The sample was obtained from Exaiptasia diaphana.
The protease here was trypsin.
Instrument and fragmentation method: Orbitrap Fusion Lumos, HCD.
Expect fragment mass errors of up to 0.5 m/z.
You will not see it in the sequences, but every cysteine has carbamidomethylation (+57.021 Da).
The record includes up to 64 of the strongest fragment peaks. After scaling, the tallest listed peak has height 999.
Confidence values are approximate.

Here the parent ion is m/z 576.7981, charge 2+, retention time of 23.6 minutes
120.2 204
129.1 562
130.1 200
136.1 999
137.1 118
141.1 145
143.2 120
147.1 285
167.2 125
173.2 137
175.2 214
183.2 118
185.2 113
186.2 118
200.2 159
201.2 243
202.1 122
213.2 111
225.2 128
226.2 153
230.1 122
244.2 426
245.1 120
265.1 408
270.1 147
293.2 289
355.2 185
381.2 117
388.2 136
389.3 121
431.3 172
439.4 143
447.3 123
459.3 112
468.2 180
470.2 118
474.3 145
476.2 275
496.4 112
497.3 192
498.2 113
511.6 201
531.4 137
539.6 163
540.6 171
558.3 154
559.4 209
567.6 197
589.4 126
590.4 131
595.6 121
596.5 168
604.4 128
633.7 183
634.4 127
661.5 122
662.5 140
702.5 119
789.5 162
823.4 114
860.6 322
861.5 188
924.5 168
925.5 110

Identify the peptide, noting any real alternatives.
YEASLINSQK (prob. 99%)

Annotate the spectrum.
129.1 y1-H2O | 265.1 a2 | 860.6 y8 | 293.2 b2 | 147.1 y1 | 476.2 y4 | 861.5 y8 iso1 | 789.5 y7 | 589.4 y5 | 702.5 y6 | 459.3 y4-NH3